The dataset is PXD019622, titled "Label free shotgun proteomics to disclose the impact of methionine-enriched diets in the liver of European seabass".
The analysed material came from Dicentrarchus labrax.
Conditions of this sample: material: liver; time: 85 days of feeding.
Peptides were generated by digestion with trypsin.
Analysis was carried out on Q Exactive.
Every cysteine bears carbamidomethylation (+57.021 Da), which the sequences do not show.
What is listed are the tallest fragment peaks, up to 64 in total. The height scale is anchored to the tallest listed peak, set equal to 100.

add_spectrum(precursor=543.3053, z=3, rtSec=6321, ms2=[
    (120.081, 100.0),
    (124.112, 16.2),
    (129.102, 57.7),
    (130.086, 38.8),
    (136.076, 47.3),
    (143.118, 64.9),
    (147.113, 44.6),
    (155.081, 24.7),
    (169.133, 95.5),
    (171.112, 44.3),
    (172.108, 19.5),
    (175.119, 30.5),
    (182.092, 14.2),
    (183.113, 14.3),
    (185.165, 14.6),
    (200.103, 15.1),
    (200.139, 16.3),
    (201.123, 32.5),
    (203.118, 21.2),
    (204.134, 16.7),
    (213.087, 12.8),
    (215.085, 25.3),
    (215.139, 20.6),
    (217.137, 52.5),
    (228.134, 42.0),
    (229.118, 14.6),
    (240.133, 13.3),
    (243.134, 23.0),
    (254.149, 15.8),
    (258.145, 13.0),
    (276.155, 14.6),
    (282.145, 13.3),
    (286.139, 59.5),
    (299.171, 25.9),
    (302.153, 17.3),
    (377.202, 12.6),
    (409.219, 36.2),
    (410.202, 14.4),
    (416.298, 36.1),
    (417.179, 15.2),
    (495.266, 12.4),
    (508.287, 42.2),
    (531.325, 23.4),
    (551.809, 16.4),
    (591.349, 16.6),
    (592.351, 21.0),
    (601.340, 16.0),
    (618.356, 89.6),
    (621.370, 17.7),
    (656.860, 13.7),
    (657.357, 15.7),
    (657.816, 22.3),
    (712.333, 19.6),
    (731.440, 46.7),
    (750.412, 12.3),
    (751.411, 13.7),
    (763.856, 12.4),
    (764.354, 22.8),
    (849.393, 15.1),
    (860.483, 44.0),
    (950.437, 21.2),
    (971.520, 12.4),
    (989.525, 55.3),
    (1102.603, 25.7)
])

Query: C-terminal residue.
Residue: arginine (R).

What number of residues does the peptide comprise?
14 residues in total.

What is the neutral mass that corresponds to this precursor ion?
1626.894 Da = 3 × (m/z − 1.00728).

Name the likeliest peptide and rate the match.
  QAVQVLEELSDKLR - 99%

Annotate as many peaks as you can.
175.12,y1
416.30,y3
531.33,y4
618.36,y5
731.44,y6
860.48,y7
989.53,y8
495.27,y8^2
1102.60,y9
551.81,y9^2
601.34,y10^2
200.10,b2
299.17,b3
200.14,y3-NH3^2
971.52,y8-H2O
656.86,y11-NH3^2
182.09,b2-H2O
282.15,b3-NH3
409.22,b4-H2O
410.20,b4-NH3
508.29,b5-H2O
621.37,b6-H2O
172.11,a2
657.36,y11-NH3^2 isotope
Probable second peptide in the scan: IMGLDLPDGGHLTHGFMTEK/4 at m/z 543.02, with y1 147.11, y2 276.16, b3 302.15, y3 377.20, y6 712.33, y7 849.39, y8 950.44